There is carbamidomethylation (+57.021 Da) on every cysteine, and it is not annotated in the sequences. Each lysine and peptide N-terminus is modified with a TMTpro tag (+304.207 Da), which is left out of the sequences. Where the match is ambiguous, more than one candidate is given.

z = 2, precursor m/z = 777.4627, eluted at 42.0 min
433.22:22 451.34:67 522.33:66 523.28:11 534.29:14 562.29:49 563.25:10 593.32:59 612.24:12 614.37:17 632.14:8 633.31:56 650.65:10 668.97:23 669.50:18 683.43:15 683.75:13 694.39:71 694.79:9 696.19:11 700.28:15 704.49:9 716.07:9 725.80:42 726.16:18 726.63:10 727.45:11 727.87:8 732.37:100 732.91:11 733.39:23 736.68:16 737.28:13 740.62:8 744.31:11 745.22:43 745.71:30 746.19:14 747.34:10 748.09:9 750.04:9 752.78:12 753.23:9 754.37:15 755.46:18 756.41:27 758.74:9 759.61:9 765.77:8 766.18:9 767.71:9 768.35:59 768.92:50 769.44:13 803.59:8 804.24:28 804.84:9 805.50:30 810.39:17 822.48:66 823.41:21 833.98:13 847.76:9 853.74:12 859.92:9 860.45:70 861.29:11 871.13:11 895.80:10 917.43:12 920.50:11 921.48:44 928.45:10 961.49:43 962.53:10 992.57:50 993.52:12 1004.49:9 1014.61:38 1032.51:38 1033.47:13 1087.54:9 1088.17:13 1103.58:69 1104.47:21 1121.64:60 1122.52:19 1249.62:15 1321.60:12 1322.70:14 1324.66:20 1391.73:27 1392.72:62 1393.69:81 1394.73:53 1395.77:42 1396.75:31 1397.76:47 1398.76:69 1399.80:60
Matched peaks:
  433.22 b1
  451.34 y1
  522.33 y2
  523.28 y2 iso1
  534.29 a2
  562.29 b2
  563.25 b2 iso1
  593.32 y3
  633.31 b3
  694.39 y4
  732.37 b4
  768.35 precursor-H2O++
  822.48 y5
  823.41 y5 iso1
  860.45 b5
  861.29 b5 iso1
  921.48 y6
  961.49 b6
  962.53 b6 iso1
  992.57 y7
  993.52 y7 iso1
  1032.51 b7
  1033.47 b7 iso1
  1103.58 b8
  1104.47 b8 iso1
  1121.64 y8
  1122.52 y8 iso1
Proposed sequence: QEAVQTAAK
Reliability: 99%
Molecular formula: C55[13C]14H118N14[15N]4O21
Mass error: +2.5 ppm
Explained intensity: 44%
Neutral mass: 1552.911 Da

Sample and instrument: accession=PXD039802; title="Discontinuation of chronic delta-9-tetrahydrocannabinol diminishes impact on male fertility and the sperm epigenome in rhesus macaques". Material from Macaca mulatta was analysed. Experimental condition: run type: fraction series; material: seminal fluid; mixed conditions: pre-THC, moderate THC, heavy THC and post-discontinuation samples plus pooled reference. Protein digestion was performed with trypsin. The peptides were measured on Orbitrap Fusion. Fragment m/z values are accurate only to about 0.5.